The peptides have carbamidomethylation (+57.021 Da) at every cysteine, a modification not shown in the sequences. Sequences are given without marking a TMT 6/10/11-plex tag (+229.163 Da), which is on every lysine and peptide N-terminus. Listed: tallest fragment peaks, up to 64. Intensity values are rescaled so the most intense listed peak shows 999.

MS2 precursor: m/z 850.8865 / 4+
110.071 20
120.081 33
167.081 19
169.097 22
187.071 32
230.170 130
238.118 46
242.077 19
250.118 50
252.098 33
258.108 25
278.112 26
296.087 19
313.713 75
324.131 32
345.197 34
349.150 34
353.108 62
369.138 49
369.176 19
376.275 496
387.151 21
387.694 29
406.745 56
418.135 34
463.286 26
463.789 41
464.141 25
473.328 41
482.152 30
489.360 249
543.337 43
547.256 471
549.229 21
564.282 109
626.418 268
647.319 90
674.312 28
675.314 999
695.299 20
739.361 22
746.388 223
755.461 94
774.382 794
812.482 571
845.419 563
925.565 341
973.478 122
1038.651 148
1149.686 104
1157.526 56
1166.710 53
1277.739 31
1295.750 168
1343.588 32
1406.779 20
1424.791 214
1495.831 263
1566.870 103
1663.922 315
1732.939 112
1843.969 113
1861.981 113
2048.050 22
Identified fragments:
y1 +K 376.275
y2 +I 489.360
y3 +H 626.418
y3^2 313.713
y4 +E 755.461
y5 +G 812.482
y5^2 406.745
y6 +L 925.565
y6^2 463.286
y7 +L 1038.651
y8 +Q 1166.710
y9 +E 1295.750
y10 +E 1424.791
y11 +A 1495.831
y12 +A 1566.870
y13 +P 1663.922
b1 +D 345.197
b3 +SD 547.256
b4 +Q 675.314
b5 +V 774.382
b6 +A 845.419
b7 +Q 973.478
y8-NH3 1149.686
y9-H2O 1277.739
y10-H2O 1406.779
y14-H3PO4 1732.939
y15-H3PO4 1861.981
y17-H3PO4 2048.050
b9-H3PO4 1157.526
b11-H3PO4 1343.588
a4 647.319
a5 746.388
int PA 169.097
int GE 187.071
int EQ 258.108
int GEH 324.131
int EEQ-H2O 369.138
int PAAE 369.176
int EEQ 387.151
H immonium 110.071
intact tag 230.170
Best candidate: DSDQVAQS[Phospho]DGEES[Phospho]PAAEEQLLGEHIK
Confidence: 99%
Runners-up: none found
Modified residues: phosphorylation on S8 and phosphorylation on S13; Chemical formula: C130[13C]8H222N34[15N]2O59P2; Calculated monoisotopic mass: 3399.5162 Da; Protein's organism: Homo sapiens; Measured neutral mass: 3399.517 Da; Order not shown by the fragments: S2-D3, S8-S13

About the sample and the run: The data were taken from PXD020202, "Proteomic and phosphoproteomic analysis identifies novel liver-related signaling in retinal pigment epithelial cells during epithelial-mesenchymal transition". Sample origin: Homo sapiens. Urea lysis, reduction/alkylation, trypsin digestion, TMT 10-plex labelling, high-pH reversed-phase fractionation (24 global, 12 Fe3+-IMAC phospho fractions), nano C18 LC on Q Exactive, data-dependent HCD top 12. Sample conditions: strain: hiPSC-derived retinal pigment epithelium (from IMR-90 fibroblast iPSCs); material: cells. The peptides come from proteins digested with trypsin. MS used: Q Exactive. Fragments with a clear isotope pattern were recalculated as singly charged ions.